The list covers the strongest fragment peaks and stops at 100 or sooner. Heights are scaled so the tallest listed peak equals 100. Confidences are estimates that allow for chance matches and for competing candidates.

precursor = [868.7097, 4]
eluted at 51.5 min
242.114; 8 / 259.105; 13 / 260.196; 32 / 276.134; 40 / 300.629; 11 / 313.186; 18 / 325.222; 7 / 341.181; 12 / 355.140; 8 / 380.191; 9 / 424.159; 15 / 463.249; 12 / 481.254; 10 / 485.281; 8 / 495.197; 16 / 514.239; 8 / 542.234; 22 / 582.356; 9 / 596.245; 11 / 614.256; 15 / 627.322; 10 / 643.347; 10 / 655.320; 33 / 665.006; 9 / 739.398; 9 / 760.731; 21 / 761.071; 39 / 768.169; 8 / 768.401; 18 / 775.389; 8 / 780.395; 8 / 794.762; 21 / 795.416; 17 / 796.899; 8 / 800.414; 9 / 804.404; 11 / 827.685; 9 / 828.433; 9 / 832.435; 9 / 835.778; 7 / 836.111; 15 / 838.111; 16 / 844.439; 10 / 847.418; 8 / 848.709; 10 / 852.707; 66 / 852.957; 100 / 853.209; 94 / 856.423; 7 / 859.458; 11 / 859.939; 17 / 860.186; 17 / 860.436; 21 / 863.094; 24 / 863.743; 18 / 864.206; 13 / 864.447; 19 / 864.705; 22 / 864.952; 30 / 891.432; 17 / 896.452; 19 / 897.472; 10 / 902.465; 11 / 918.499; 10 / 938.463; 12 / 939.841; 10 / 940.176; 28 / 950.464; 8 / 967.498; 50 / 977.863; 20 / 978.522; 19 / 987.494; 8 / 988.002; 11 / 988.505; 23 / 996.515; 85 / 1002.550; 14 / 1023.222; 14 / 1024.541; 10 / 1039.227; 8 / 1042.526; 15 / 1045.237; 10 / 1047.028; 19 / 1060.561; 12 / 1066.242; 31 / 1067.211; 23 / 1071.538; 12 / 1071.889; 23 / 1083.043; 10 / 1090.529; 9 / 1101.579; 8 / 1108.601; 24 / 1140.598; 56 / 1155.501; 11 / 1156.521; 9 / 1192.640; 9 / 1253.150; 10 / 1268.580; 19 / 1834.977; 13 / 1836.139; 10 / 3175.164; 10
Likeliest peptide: FQEHIIQAPKPVEAIKRPSPDEPM[Oxidation]TNLELK (probable, 90%)
PTMs: oxidation on M24
Precursor error: -3.9 ppm
Matched intensity: 51%
Bond coverage: 13 of 29
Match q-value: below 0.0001
Protein: Cysteine and histidine-rich domain-containing protein 1 (CHORDC1, Q9UHD1)
Protein positions: 92-121
Organism: Homo sapiens
Observed mass: 3470.810 Da
Order not shown by the fragments: F1-Q2, P9-K10, P11-V12, E13-D21, M24-E28, L29-K30
Annotation: 852.957 -> precursor-CH4SO^4+ M+1, 853.209 -> precursor-CH4SO^4+ M+2, 852.707 -> precursor-CH4SO^4+, 1140.598 -> y20^2+, 967.498 -> b8, 276.134 -> b2, 761.071 -> y20^3+ M+1, 655.320 -> b5, 260.196 -> y2, 1066.242 -> y28^3+, 940.176 -> y25^3+ M+1, 1108.601 -> y20-CH4SO^2+, 542.234 -> b4, 760.731 -> y20^3+, 794.762 -> b21^3+, 896.452 -> b7, 864.447 -> y7, 313.186 -> int(IQA), 768.401 -> b6, 1042.526 -> y18^2+, 836.111 -> y22^3+ M+1, 1023.222 -> y27^3+, 864.206 -> precursor-H2O^4+, 259.105 -> b2-NH3, 1071.538 -> b28^3+, 859.458 -> y23^3+, 1253.150 -> y22^2+, 939.841 -> y25^3+, 481.254 -> y8^2+, 627.322 -> a5, 1192.640 -> b10, 380.191 -> int(EHI), 1090.529 -> y9, 847.418 -> y7-NH3, 950.464 -> b8-NH3, 514.239 -> a4, 325.222 -> int(KPV), 835.778 -> y22^3+

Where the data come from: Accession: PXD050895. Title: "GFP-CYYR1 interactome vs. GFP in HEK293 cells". Origin (species): Homo sapiens. Sample conditions: strain: HEK293; material: cell lysate; extract: GFP-Trap affinity pull-down. The enzyme used for digestion was trypsin. How were the spectra acquired? On Q Exactive HF-X, using HCD.